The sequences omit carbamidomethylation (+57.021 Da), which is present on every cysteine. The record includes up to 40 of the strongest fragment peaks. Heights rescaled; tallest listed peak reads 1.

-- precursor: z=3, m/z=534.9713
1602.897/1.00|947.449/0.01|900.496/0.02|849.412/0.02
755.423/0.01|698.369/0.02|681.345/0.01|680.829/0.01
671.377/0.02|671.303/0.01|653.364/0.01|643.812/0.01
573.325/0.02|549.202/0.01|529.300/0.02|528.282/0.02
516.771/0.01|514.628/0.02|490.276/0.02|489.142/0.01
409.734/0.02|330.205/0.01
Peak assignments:
490.28,b4
529.30,p-17^3+
653.36,y6-18
671.38,y6
1602.90,p
Peptide call: RYGLK(hib)DIDGRPVK
Confidence: 25%
Other candidates: RYGLKDIDGRPVK(hib) (15%); LIKKMGNDLTNLSR (15%)
Observed mass: 1601.892 Da

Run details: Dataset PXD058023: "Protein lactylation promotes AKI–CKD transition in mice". The sample derives from Mus musculus. Conditions of this sample: material: kidney. Digestion of the proteins employed trypsin. Which instrument? timsTOF Pro. Fragments with a clear isotope pattern were recalculated as singly charged ions.